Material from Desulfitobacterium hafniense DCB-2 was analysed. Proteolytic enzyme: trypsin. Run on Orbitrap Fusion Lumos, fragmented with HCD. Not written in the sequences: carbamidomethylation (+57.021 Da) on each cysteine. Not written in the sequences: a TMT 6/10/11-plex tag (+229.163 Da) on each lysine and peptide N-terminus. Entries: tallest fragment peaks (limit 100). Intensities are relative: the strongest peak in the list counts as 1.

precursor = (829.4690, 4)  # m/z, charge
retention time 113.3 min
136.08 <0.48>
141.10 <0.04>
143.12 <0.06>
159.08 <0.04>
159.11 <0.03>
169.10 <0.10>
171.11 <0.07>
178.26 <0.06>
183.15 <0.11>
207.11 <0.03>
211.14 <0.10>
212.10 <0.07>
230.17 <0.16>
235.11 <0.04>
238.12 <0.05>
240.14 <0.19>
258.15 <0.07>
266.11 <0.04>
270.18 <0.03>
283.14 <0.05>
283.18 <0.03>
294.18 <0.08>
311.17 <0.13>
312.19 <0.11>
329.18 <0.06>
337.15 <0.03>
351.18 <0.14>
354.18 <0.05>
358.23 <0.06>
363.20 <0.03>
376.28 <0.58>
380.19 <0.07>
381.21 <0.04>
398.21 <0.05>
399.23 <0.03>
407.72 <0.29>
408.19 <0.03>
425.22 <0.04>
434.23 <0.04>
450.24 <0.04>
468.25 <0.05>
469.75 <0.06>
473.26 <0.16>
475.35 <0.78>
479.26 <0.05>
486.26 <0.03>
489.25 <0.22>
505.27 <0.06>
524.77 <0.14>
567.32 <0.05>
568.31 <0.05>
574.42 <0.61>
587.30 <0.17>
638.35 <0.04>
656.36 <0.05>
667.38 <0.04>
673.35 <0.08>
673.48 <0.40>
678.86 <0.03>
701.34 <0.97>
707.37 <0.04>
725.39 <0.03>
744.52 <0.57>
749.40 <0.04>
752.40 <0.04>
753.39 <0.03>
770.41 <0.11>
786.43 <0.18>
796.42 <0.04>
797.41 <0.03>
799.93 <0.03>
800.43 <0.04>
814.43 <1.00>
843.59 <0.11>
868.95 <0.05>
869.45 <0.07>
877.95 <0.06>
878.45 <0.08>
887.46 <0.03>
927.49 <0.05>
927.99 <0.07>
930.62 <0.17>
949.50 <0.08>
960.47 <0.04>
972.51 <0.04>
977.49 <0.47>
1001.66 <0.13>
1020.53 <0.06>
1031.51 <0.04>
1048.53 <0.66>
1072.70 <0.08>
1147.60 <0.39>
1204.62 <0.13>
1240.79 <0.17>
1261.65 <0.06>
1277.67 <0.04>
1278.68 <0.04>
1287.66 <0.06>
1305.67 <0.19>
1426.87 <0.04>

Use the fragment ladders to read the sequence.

Precursor: m/z 829.4690; charge: 4+; neutral mass: 3313.847 Da.

y-ion ladder, read starting at the C-terminus, from H2O plus a proton (19.018):
y1 376.28: +357.26 = K(+229.16)
y2 475.35: +99.07 = V
y3 574.42: +99.07 = V
y4 673.48: +99.06 = V
y5 744.52: +71.04 = A
y6 843.59: +99.07 = V
y7 930.62: +87.03 = S
y8 1001.66: +71.04 = A
y9 1072.70: +71.04 = A
y11 1240.79: +168.09 = tentatively A + P, order unknown
What is left from the last y ion to MH+: 2074.06 = a stretch of undetermined residues

b ions read from the N-terminal end; the starting point is a proton (1.007):
b 358.23: +357.22 = tentatively Q, or A + G, after taking off the terminal +229.16, order unknown
b 473.26: +115.03 = D
b 587.30: +114.04 = N
b 701.34: +114.04 = N
b 814.43: +113.09 = L/I
b 977.49: +163.06 = Y
b 1048.53: +71.04 = A
b 1147.60: +99.07 = V
b 1204.62: +57.02 = G
b 1305.67: +101.05 = T

Joining the ladders at b 1305.67 and y 1240.79: 769.40 = a stretch of undetermined residues

Putting the steps together: [357.22]DNNLYAVGT[769.40][168.09]AASVAVVVK. This is not a full sequence. Any L could be I.

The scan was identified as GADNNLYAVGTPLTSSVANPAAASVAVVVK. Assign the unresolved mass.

- [+229.1629]-GA: calculated 357.222, observed 357.22
- PLTSSVAN: calculated 769.397, observed 769.40
- PA: calculated 168.090, observed 168.09
Its calculated mass is 3313.829 Da, and the precursor gives 3313.847.

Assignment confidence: almost certain
Assignments: [(136.08, "immonium Y"), (141.10, "internal PA-CO"), (143.12, "internal AV-CO"), (159.08, "internal GT"), (169.10, "internal PA"), (171.11, "internal AV"), (183.15, "internal PL-CO"), (207.11, "internal YA-CO"), (211.14, "internal PL"), (212.10, "internal NP"), (230.17, "whole tag"), (235.11, "internal YA"), (240.14, "internal PAA"), (258.15, "internal VGT"), (270.18, "internal VAV"), (283.14, "internal ANP"), (294.18, "internal TPL-H2O"), (311.17, "internal PAAA"), (312.19, "internal TPL"), (329.18, "internal AVGT"), (354.18, "internal ANPA"), (358.23, "b(2)+"), (376.28, "y(1)+"), (398.21, "internal PAAAS"), (399.23, "internal PLTS"), (473.26, "b(3)+"), (475.35, "y(2)+"), (486.26, "internal PLTSS"), (574.42, "y(3)+"), (587.30, "b(4)+"), (673.35, "a(5)+"), (673.48, "y(4)+"), (701.34, "b(5)+"), (744.52, "y(5)+"), (786.43, "a(6)+"), (796.42, "b(6)-H2O+"), (797.41, "b(6)-NH3+"), (814.43, "b(6)+"), (843.59, "y(6)+"), (930.62, "y(7)+"), (949.50, "a(7)+"), (960.47, "b(7)-NH3+"), (977.49, "b(7)+"), (1001.66, "y(8)+"), (1020.53, "a(8)+"), (1031.51, "b(8)-NH3+"), (1048.53, "b(8)+"), (1072.70, "y(9)+"), (1147.60, "b(9)+"), (1204.62, "b(10)+"), (1240.79, "y(11)+"), (1277.67, "a(11)+"), (1278.68, "a(11)+ isotope"), (1287.66, "b(11)-H2O+"), (1305.67, "b(11)+")]